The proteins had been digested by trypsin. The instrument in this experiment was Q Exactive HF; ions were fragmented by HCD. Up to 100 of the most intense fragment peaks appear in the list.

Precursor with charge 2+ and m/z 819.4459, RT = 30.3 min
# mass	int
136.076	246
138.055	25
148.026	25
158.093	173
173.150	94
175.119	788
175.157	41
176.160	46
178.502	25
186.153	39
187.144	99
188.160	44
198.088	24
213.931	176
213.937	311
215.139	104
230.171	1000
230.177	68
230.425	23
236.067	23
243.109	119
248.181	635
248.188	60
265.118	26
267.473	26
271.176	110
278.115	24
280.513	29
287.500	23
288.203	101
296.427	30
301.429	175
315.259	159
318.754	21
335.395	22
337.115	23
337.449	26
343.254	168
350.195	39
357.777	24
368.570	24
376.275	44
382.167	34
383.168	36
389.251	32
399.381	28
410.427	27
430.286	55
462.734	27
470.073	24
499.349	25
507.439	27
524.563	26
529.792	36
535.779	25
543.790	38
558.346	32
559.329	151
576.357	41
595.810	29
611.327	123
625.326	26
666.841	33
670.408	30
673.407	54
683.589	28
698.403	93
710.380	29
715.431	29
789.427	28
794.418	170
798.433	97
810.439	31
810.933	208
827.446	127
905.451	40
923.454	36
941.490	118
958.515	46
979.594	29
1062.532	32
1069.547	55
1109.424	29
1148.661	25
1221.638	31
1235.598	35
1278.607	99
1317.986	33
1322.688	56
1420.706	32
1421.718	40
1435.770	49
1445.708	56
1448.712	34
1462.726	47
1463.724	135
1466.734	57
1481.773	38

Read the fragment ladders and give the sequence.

The precursor m/z of 819.4459 at charge 2+ translates to a neutral mass of 1636.877 Da.

The y series goes from the C-terminus, and its starting value is water plus a proton (19.018):
y1 175.119: +156.101 = R
y2 288.203: +113.084 = L/I
y3 389.251: +101.048 = T
y? 794.418: +405.167 = a gap that this step does not resolve
y? 923.454: +129.036 = E
Subtract the last y ion from the whole peptide (MH+): 714.43 = a gap that this step does not resolve

b ions: N-terminus first, starting mass one proton (1.007):
b1 343.254: +342.247 = L/I with the terminal +229.16
b2 430.286: +87.032 = S
b3 559.329: +129.043 = E
b4 715.431: +156.102 = R
b6 958.515: +243.084 = a gap that fits D + Q, or E + N, or G + W (order open)

b 958.515 plus y 794.418 differs from the neutral mass plus two protons by 114.04 = N
b 958.515 plus y 389.251 differs from the neutral mass plus two protons by 291.13 = a gap that fits Q + Y (order open)

These singly charged ions give only part of the sequence: [TMT6plex]-LSEREN(291.13 Da)TLR. Each L may be isoleucine.

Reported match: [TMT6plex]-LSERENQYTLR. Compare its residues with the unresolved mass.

- QY: calculated 291.122, observed 291.13
The peptide's calculated mass is 1636.874 Da.

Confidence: 99%
Labelled peaks:
m/z 136.076: immonium Y
m/z 158.093: y1-17
m/z 175.119: y1
m/z 230.171: tag ion
m/z 271.176: y2-17
m/z 288.203: y2
m/z 315.259: a1
m/z 343.254: b1
m/z 389.251: y3
m/z 430.286: b2
m/z 543.790: b7(2+)
m/z 559.329: b3
m/z 625.326: b8(2+)
m/z 666.841: b9-18(2+)
m/z 698.403: b4-17
m/z 715.431: b4
m/z 794.418: y6
m/z 810.439: parent-18(2+)
m/z 810.933: parent-17(2+)
m/z 827.446: b5-17
m/z 905.451: y7-18
m/z 923.454: y7
m/z 941.490: b6-17
m/z 958.515: b6
m/z 1062.532: y8-17
m/z 1069.547: b7-17
m/z 1278.607: y10-17